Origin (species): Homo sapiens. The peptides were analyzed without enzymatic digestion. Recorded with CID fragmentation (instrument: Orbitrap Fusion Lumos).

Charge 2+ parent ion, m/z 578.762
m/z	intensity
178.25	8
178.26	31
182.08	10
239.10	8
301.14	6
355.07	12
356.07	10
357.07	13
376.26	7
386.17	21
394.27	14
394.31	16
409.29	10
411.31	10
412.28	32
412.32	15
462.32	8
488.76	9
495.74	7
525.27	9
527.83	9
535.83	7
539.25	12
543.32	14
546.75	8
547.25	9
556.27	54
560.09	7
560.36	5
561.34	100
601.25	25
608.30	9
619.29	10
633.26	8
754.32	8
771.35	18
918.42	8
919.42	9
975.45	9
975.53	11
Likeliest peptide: EENDLGLFGY
Estimated confidence: 90%
Other possibilities: none found
Mods: none | Formula: C52H73N11O19 | Share of listed intensity explained: 29% | Backbone bonds with an ion: 4 of 9 | Protein: DNA repair protein complementing XP-C cells (XPC, Q01831) | Position in protein: 726-735 | Taxon: Homo sapiens
Peak labels:
178.25	8	unassigned
178.26	31	unassigned
182.08	10	y1
239.10	8	y2
301.14	6	unassigned
355.07	12	unassigned
356.07	10	unassigned
357.07	13	unassigned
376.26	7	unassigned
386.17	21	y3
394.27	14	unassigned
394.31	16	unassigned
409.29	10	unassigned
411.31	10	unassigned
412.28	32	unassigned
412.32	15	unassigned
462.32	8	unassigned
488.76	9	unassigned
495.74	7	unassigned
525.27	9	unassigned
527.83	9	unassigned
535.83	7	unassigned
539.25	12	unassigned
543.32	14	unassigned
546.75	8	unassigned
547.25	9	unassigned
556.27	54	y5
560.09	7	unassigned
560.36	5	unassigned
561.34	100	unassigned
601.25	25	b5
608.30	9	unassigned
619.29	10	unassigned
633.26	8	unassigned
754.32	8	b7-NH3
771.35	18	b7
918.42	8	b8
919.42	9	b8 isotope
975.45	9	b9
975.53	11	unassigned